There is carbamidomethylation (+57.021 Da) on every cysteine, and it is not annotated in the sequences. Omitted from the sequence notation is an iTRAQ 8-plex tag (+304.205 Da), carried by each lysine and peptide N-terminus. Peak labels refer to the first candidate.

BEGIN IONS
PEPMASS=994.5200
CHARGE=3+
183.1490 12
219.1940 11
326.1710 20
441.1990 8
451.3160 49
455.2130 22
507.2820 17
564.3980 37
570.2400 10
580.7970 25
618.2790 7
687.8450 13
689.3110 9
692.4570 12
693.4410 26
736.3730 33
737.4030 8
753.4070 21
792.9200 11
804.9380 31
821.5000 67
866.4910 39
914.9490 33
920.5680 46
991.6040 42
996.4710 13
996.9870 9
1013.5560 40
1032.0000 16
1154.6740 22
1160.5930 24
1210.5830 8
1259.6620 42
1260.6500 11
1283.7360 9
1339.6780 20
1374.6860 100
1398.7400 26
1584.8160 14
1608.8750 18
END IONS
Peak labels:
451.3160: y1 +K
564.3980: y2 +L
692.4570: y3 +Q
753.4070: b4
866.4910: b5 +L
1013.5560: b6 +F
1160.5930: b7 +M(ox)
1259.6620: b8 +V
1374.6860: b9 +D
1584.8160: b11 +PI
507.2820: b2-H2O
326.1710: internal DPI
441.1990: internal DPID
455.2130: internal PIDE
689.3110: internal PIDEYA
Proposed sequence: GYEVLFM(ox)VDPIDEYAVQQLK (prob. 0.90)
Mods: oxidation on M7; Species: Phaeodactylum tricornutum; Neutral mass: 2980.538 Da; Order taken from the database: G1-V4, P10-I11, D12-Q17

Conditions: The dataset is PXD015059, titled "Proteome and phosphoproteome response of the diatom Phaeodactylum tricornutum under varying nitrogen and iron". Species sampled: Phaeodactylum tricornutum. Sample details: material: cells. The proteins were cleaved with trypsin. The mass spectrometer used for acquisition was LTQ Orbitrap Velos.